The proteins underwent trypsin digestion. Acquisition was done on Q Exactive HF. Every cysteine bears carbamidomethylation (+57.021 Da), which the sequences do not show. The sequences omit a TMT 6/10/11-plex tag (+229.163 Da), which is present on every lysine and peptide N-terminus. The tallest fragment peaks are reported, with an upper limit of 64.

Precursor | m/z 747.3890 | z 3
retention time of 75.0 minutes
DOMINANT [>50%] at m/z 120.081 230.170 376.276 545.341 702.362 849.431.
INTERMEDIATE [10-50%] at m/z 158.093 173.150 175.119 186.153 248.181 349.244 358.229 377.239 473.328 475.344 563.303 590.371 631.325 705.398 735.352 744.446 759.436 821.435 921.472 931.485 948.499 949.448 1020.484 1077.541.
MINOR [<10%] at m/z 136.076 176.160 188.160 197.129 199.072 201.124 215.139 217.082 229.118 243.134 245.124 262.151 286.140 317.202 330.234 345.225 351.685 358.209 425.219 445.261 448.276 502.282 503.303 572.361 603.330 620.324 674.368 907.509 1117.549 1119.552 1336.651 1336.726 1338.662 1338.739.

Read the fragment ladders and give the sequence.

Precursor m/z = 747.3890, charge = 3+, neutral mass = 2239.145 Da.

From a start of water plus a proton (19.018), the y ions read from the C-terminal end:
y1 376.276: +357.258 = K(+229.16)
y2 475.344: +99.068 = V
y3 590.371: +115.027 = D
y4 705.398: +115.027 = D
y6 921.472: +216.074 = maybe D + T, or E + S; order not shown
Delta mass, final y ion to intact peptide (MH+): 1318.68 = residues left unassigned

From a start of one proton (1.007), the b ions read from the N-terminal end:
b1 358.229: +357.222 = Q with the terminal +229.16
b2 445.261: +87.032 = S
b3 502.282: +57.021 = G
b4 631.325: +129.043 = E
b5 702.362: +71.037 = A
b6 849.431: +147.069 = F
b7 948.499: +99.068 = V
b8 1077.541: +129.042 = E

Joining the ladders at b 1077.541 and y 921.472: 242.15 = residues left unassigned

From these steps alone: QSGEAFVE<242.15><216.074>DDVK.

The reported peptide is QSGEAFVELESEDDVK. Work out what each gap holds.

LE accounts for the 242.15 gap (calc. 242.127).
SE accounts for the 216.074 gap (calc. 216.075).
The whole peptide comes to 2239.126 Da, against 2239.145 measured.

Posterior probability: 90%
Peaks accounted for: 230.170 tag ion; 702.362 b5; 849.431 b6; 376.276 y1; 120.081 imm(F); 631.325 b4; 475.344 y2; 1077.541 b8; 590.371 y3; 948.499 b7; 705.398 y4; 358.229 b1; 821.435 a6; 921.472 y6; 229.118 int VE; 243.134 int EL; 215.139 int EL-CO; 572.361 y3-H2O; 674.368 a5; 603.330 a4; 217.082 int ES; 199.072 int ES-H2O; 330.234 a1; 445.261 b2; 201.124 int VE-CO; 502.282 b3